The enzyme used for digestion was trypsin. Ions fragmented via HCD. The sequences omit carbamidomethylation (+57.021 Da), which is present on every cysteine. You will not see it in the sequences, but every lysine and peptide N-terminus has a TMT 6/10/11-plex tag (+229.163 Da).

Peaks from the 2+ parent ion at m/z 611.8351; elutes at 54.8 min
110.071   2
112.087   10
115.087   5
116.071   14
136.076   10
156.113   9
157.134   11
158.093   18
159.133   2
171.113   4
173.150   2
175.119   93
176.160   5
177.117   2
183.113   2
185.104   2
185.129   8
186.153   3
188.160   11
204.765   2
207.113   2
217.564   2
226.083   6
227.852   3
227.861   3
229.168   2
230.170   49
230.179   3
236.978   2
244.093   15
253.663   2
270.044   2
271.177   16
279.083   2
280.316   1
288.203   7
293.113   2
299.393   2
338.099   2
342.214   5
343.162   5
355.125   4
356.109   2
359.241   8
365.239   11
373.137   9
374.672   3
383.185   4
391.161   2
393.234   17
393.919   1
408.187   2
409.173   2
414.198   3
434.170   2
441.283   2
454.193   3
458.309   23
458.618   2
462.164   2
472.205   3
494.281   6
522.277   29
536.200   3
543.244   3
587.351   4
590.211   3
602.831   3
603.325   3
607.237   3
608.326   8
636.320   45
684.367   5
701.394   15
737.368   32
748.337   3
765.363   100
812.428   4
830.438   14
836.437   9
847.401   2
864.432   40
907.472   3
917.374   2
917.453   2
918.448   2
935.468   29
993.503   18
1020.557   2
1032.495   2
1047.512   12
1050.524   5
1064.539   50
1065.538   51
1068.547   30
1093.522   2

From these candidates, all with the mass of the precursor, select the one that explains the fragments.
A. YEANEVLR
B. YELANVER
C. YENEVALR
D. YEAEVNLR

YENEVALR, candidate C.

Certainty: very high
Explained peaks: 112.087 [Imm-R-NH3], 136.076 [Imm-Y], 157.134 [int. AL-CO], 158.093 [y1-NH3], 171.113 [int. VA], 175.119 [y1], 185.129 [int. AL], 226.083 [int. EN-H2O], 230.170 [cleaved tag], 244.093 [int. EN], 271.177 [y2-NH3], 288.203 [y2], 342.214 [y3-NH3], 343.162 [int. NEV], 355.125 [int. ENE-H2O], 359.241 [y3], 365.239 [a1], 373.137 [int. ENE], 393.234 [b1], 414.198 [int. NEVA], 441.283 [y4-NH3], 458.309 [y4], 472.205 [int. ENEV], 494.281 [a2], 522.277 [b2], 587.351 [y5], 602.831 [p-H2O++], 603.325 [p-NH3++], 608.326 [a3], 636.320 [b3], 684.367 [y6-NH3], 701.394 [y6], 737.368 [a4], 748.337 [b4-NH3], 765.363 [b4], 812.428 [y7-H2O], 830.438 [y7], 836.437 [a5], 847.401 [b5-NH3], 864.432 [b5], 907.472 [a6], 917.453 [b6-H2O], 918.448 [b6-NH3], 935.468 [b6]